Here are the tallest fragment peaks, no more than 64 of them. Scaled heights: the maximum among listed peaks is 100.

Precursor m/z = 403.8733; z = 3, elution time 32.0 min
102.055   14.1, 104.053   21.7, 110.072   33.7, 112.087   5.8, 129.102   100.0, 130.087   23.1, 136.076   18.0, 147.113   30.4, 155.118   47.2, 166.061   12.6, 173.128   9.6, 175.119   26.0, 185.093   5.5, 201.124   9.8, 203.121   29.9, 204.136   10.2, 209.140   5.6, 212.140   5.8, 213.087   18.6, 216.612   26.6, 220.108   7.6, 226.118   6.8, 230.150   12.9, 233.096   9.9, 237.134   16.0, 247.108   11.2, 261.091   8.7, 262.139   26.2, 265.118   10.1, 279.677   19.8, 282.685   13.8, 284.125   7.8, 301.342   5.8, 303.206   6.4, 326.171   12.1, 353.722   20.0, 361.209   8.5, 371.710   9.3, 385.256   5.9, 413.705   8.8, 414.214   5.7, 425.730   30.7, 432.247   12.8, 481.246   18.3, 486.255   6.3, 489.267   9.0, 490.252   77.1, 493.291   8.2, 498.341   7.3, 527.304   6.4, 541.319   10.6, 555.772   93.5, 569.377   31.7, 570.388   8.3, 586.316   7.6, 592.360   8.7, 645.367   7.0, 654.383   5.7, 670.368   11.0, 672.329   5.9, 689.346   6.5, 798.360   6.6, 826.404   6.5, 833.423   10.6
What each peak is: 175.119 (y1); 279.677 (y4++); 425.730 (y6++); 490.252 (y7++); 555.772 (y8++); 541.319 (y4-NH3); 670.368 (y5-NH3); 833.423 (y6-NH3); 481.246 (y7-H2O++); 203.121 (a2); 102.055 (Imm-E); 104.053 (Imm-M); 112.087 (Imm-R-NH3); 136.076 (Imm-Y)
Peptide: VMEYENRIR, probability 0.99
Modified residues: none; Chemical formula: C51H84N16O16S; Calculated monoisotopic mass: 1208.5972 Da; Error: +0.7 ppm; Backbone bonds with an ion: 5 of 8; From protein: Calcium uptake protein 1, mitochondrial (Micu1, Q8VCX5); Location: 113-121; Order not fixed by the main ion series: Y4-E5, N6-I8

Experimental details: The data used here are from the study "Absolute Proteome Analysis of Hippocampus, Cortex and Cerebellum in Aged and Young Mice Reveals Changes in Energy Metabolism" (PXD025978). Sample origin: Mus musculus. The sample: strain: C57BL/10J; extract: SDS lysate, MED FASP LysC and trypsin digest. The protein sample was treated with trypsin for digestion. Recorded with HCD fragmentation (instrument: Q Exactive HF).